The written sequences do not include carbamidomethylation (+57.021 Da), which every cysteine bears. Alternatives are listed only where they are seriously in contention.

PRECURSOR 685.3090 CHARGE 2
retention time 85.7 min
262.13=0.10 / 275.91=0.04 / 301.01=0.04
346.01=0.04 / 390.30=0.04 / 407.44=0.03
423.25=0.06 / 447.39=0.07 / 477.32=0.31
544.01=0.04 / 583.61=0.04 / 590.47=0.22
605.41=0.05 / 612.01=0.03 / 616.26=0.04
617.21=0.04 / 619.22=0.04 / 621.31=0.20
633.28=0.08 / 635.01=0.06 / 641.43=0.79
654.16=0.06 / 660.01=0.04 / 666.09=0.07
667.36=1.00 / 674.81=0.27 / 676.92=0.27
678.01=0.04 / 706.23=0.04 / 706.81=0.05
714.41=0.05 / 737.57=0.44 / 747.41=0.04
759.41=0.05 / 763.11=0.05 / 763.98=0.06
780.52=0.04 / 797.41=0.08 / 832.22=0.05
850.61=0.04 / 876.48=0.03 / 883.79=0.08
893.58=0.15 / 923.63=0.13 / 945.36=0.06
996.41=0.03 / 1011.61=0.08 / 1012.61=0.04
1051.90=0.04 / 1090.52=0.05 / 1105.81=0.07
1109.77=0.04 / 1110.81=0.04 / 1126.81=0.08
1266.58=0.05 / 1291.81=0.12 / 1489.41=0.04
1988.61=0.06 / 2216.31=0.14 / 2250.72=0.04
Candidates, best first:
1) TCGQWFISNTR	99%
Theoretical neutral mass: 1368.6245 Da
Precursor error: -15.3 ppm
Source protein: CobQ/CobB/MinD/ParA nucleotide binding domain-containing protein (dnl_53020, A0A975GIX3)
Residues: 115-125
Organism: Desulfonema limicola
Order taken from the database: G3-Q4, N9-R11
Ions assigned: 262.13 b2, 390.30 y3, 447.39 b4, 477.32 y4, 590.47 y5, 605.41 a5, 616.26 b5-NH3, 633.28 b5, 635.01 y10 2+, 737.57 y6, 780.52 b6, 876.48 b7-NH3, 893.58 b7, 923.63 y7

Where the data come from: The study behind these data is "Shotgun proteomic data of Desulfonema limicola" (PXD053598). The material is from Desulfonema limicola str. Jadebusen. Cell pellets lysed in urea/thiourea buffer, reduced, alkylated, trypsin in-solution digest; 1 µg peptides on nanoRSLC trap plus 25 cm C18 column, 240-min gradient, captive spray ESI positive, amaZon speed ETD ion trap, top-20 MS/MS. Conditions of this sample: strain: Jadebusen; material: cells; extract: whole-cell urea/thiourea lysate, tryptic in-solution digest (shotgun). Proteolytic enzyme: trypsin. Measured on Bruker Daltonics amaZon series. Fragment masses are of low resolution, good to about 0.5 m/z.